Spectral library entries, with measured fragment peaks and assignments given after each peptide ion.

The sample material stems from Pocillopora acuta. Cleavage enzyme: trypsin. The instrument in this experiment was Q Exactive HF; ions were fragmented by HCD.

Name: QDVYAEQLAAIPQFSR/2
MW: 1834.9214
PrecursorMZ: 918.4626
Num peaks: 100
129.102 32
136.076 46 Y immonium
147.113 14
165.069 9
171.113 6
173.129 8
175.119 23 y1+
185.092 5
185.165 5
186.087 6
197.128 6
199.180 6
200.139 7
201.087 5 int. AE
201.123 10
212.102 6
213.087 5
215.139 7
216.097 9 a2+
226.082 7 b2-H2O+
226.118 9 int. PQ
228.133 8
229.117 5
235.106 6 int. YA
242.149 6 int. QL
244.093 25 b2+
251.068 7
251.149 9
276.102 22
283.142 6
292.132 5
315.166 7 a3+
325.150 7 b3-H2O+
326.135 5 b3-NH3+
329.143 5 int. AEQ
343.161 30 b3+
344.160 5
400.230 7
439.163 19
446.203 6
460.221 5 int. PQFS
461.202 5
489.196 12 b4-NH3+
492.205 5
499.305 5
506.227 6 b4+
510.199 19
560.228 9 b5-NH3+
569.383 6
572.215 6
577.260 7 b5+
578.251 5
595.289 6
617.307 12 y5-NH3+
634.331 100 y5+
706.299 6 b6+
710.349 5
710.847 6
711.353 6
730.362 8
743.456 6
747.418 22 y6+
787.401 5
818.455 31 y7+
873.424 5
880.417 6
889.490 48 y8+
900.439 5
901.439 7
909.461 10 parent-H2O++
910.448 6
930.425 8 b8-NH3+
944.528 7
945.527 8
947.478 6
993.504 5
998.569 10
999.571 13
1000.558 5
1002.576 29 y9+
1018.486 6 b9+
1033.513 7
1089.527 5 b10+
1106.578 6
1113.594 7 y10-NH3+
1130.636 24 y10+
1141.557 5
1148.589 5
1210.645 38
1211.646 80
1258.618 5
1259.673 28 y11+
1267.713 6
1323.707 7
1324.728 13
1330.716 24 y12+
1373.731 6
1395.767 11
1493.773 21 y13+
1558.825 9
Conf.: probable

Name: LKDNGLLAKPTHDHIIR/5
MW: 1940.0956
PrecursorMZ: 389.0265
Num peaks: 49
136.076 5
147.065 36
157.134 9
157.449 4
167.057 6
172.170 14
175.119 16 y1+
200.139 11 int. AK
223.063 21
256.133 6 b5-NH3++
259.191 6
269.676 9 y4++
288.201 9 y2+
298.181 5
298.674 17
299.062 15
304.105 37
307.190 6
313.685 7
330.181 6 y8+++
340.822 8
348.733 5
355.069 100
357.072 7
372.100 5
372.880 9 y9+++
373.082 6
395.720 23 y6++
401.289 9 y3+
415.192 6 int. KDNG
434.254 11 y11+++
434.588 15 y11+++ 13C
446.244 15 y7++
458.013 8
483.256 9
485.765 8 y8-H2O++
486.268 8 y8-H2O++ 13C
494.769 75 y8++
510.267 5 b5-H2O+
511.252 11 b5-NH3+
528.275 11 b5+
529.307 10
538.346 22 y4+
558.817 23 y9++
594.333 12 y10++
653.373 19 y5+
790.423 11 y6+
891.471 7 y7+
988.528 14 y8+
Conf.: confident

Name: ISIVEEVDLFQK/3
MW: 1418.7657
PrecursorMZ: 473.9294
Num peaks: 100
101.071 12 Q immonium
102.055 42 E immonium
104.071 100
110.072 18
114.055 5
116.071 7
120.081 91 F immonium
122.081 97
129.102 62 y1-H2O+
130.050 8
130.086 19 y1-NH3+
133.086 8
133.102 5
136.076 26
139.075 5
143.118 9
147.113 35 y1+
165.102 8
171.113 7
173.128 25 a2+
175.120 21
179.143 7
183.113 15 b2-H2O+
185.165 16
197.129 5
199.109 6
199.180 61
201.123 54 b2+
213.159 12
215.103 11
215.139 6
217.082 8
226.119 10
227.176 27
229.118 41
233.165 7
235.107 8
240.134 9
241.081 9
243.144 6
251.068 47
251.149 6
257.161 17 y2-H2O+
258.144 29 y2-NH3+
259.093 8
260.149 8
260.196 14
261.160 7
263.139 8
274.188 6
275.169 16 y2+
276.134 20
294.145 7
296.196 35 b3-H2O+
299.201 8
300.191 8 int. SIV
304.125 20
312.119 6
314.208 19 b3+
317.211 17
328.188 6 int. VDL
331.165 7
335.221 14
344.144 6 int. EVD
348.193 8
358.159 16 int. VEE
374.238 10
376.188 10 int. DLF
381.224 10
385.281 6 a4+
387.203 7
411.226 14
413.277 12 b4+
420.275 11
422.239 41 y3+
429.235 12 int. SIVE
438.286 30
441.199 6
455.284 65
456.297 49
464.279 5
465.042 6
465.190 12
487.322 7
502.342 8
535.326 28 y4+
540.268 15
558.279 12
615.425 9
616.429 11
633.326 8 y5-NH3+
650.350 73 y5+
653.345 9 b6-H2O+
671.356 6 b6+
704.396 9
721.426 36
731.447 9
749.421 16 y6+
834.511 7
878.459 6 y7+
Conf.: confident

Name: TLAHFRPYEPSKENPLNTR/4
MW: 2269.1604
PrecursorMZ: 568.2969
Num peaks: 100
157.133 10
166.061 8
173.128 12
175.119 22 y1+
185.165 9
186.088 10
187.144 100 a2+
201.123 18
204.135 9
208.866 33
209.104 9
215.139 37 b2+
217.136 8
233.128 12
243.133 8
244.165 20
249.124 14
251.066 27
258.143 8
295.141 8
300.677 23 y5++
304.126 15
349.682 8
390.207 23 y3+
492.221 25
497.005 14 y16++++
497.251 12 y16++++ 13C
497.762 8
503.290 17 y4+
514.764 13 y17++++
515.016 13 y17++++ 13C
534.262 8
543.037 9 y18++++
550.259 8
556.265 10
558.278 9 b9++
558.792 10
559.284 11
561.780 9
561.961 8
562.290 9
571.791 8
578.303 17 y10++
598.802 8
600.349 62 y5+
600.725 10
601.345 24
616.646 11 y15+++
616.978 14 y15+++ 13C
617.304 8
627.297 8
641.808 8 b11-NH3++
650.326 11 b11++
656.663 10
659.332 10
659.819 9
662.341 22 y16+++
662.670 30 y16+++ 13C
662.810 8
663.327 18
664.353 9
671.833 10
675.336 8
676.356 8
678.311 8
679.327 8
680.008 10
680.338 18
686.017 48 y17+++
693.330 17
697.353 9 y6-NH3+
710.841 21
714.393 34 y6+
715.385 16
726.340 13
728.853 13
729.338 9
730.361 10
734.836 14
752.337 8
769.892 11 b13-H2O++
779.393 8
785.377 8
795.376 8
806.391 19
819.412 9
820.396 11
830.400 10
835.405 8
843.433 27 y7+
846.448 8
849.392 10
873.415 10
889.408 9
901.428 22
912.410 11
913.430 8
982.471 8
1115.557 8 b9+
1122.551 9
Conf.: confident

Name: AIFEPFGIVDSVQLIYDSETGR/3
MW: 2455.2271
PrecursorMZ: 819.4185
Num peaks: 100
173.128 6
175.119 12 y1+
183.112 5
183.148 6
185.129 31 b2+
185.164 5
187.108 8 int. SV
199.180 9 int. LI-CO
200.139 9 int. VQ-CO
201.124 14
203.121 7
211.144 6
215.139 10
217.133 5
227.175 6 int. LI
228.134 11 int. VQ
229.118 10
242.150 6 int. QL
243.134 6
249.123 6 int. FE-CO
249.159 6
251.068 15
256.165 6
277.118 18 int. FE
284.124 9
288.118 6 int. ETG
299.170 5
302.150 8 int. PFG
304.091 6
304.133 10
332.197 12 b3+
333.190 11 y3+
387.238 8
393.179 7
415.234 10 int. PFGI
433.243 6 a4+
461.240 11 b4+
462.230 7 y4+
506.259 6
514.303 9 int. PFGIV
529.265 5
544.305 6
549.263 42 y5+
553.291 6
582.286 6 y10-H2O++
607.311 15
608.302 6
626.328 8
629.331 16 int. PFGIVD
664.287 39 y6+
692.340 5
698.356 5
716.354 5
720.401 9
739.412 9
758.384 6
762.381 11 b7+
776.438 6
797.408 6
801.391 20
810.369 6
827.351 100 y7+
852.486 6
867.468 14
868.453 6
870.443 6
875.475 22 b8+
880.479 8
886.455 5
940.437 57 y8+
943.484 11
953.550 15
974.509 6
980.549 9
981.518 5
1001.491 8
1007.479 6
1053.520 34 y9+
1056.562 7
1067.577 33
1069.558 5
1089.549 5 b10+
1100.547 6
1158.572 8 b11-H2O+
1164.564 10 y10-NH3+
1166.659 13
1167.622 7
1176.585 7 b11+
1181.575 22 y10+
1258.617 5
1267.694 8
1351.691 6
1367.664 6 y12+
1382.739 9
1383.697 7
1403.699 7 b13+
1453.760 15
1465.717 6
1482.698 7 y13+
1581.754 7 y14+
Conf.: confident